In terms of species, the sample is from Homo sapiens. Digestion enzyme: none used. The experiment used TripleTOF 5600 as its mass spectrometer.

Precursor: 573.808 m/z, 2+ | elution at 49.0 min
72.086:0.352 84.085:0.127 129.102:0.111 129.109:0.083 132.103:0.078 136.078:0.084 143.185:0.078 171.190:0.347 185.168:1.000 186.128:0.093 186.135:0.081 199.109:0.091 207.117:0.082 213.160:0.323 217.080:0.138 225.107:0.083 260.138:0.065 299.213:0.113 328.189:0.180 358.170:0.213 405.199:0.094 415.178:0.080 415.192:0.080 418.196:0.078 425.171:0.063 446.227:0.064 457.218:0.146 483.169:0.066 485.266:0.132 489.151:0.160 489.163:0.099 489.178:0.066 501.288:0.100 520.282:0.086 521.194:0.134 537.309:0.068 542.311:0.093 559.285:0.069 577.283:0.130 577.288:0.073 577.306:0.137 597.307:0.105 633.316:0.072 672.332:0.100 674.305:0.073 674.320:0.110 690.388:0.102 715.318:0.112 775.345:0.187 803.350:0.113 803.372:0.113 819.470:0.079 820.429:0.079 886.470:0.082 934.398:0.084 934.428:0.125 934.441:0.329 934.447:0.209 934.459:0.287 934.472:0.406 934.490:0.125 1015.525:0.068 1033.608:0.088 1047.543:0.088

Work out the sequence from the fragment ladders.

The precursor sits at m/z 573.808 with charge 2+, so the neutral mass is 1145.601 Da.

y ladder, starting at 19.018 for water plus a proton, read from the C-terminus:
y1 132.103: +113.085 = L/I
y? 520.282: +388.179 = a stretch of undetermined residues
y? 577.306: +57.024 = G
y? 690.388: +113.082 = L/I
y? 934.459: +244.071 = a gap (could be D + E, or M(+15.99) + P, in either order)
y? 1047.543: +113.084 = L/I
From the final y ion to the full peptide (MH+): 99.07 = V

Series: b; read from: N-terminus; start: a proton (1.007):
b2 213.160: +212.153 = a gap (could be L/I + V, in either order)
b3 328.189: +115.029 = D
b? 886.470: +558.281 = a stretch of undetermined residues
b? 1015.525: +129.055 = E
Last b -> MH+ - H2O (whole peptide): 113.07 = L/I

Given the precursor mass, the b ion at 328.189 and the y ion at 690.388 break bonds that are 129.04 apart: E
Given the precursor mass, the b ion at 886.470 and the y ion at 520.282 break bonds that are 259.14 apart: a gap (could be K + M, in either order)

The steps fix VLDELG{259.14}EL, where a mass stands for residues that they leave open. Read L as L or I.

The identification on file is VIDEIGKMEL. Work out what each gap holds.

259.14: KM, 259.135 by calculation
The peptide's calculated mass is 1145.600 Da.

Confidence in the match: 99%
Annotated peaks:
| m/z | ion |
|---|---|
| 132.10 | y1 |
| 185.17 | a2 |
| 213.16 | b2 |
| 328.19 | b3 |
| 520.28 | y4 |
| 559.29 | y5-18 |
| 577.31 | y5 |
| 690.39 | y6 |
| 886.47 | b8 |
| 934.46 | y8 |
| 1015.53 | b9 |
| 1047.54 | y9 |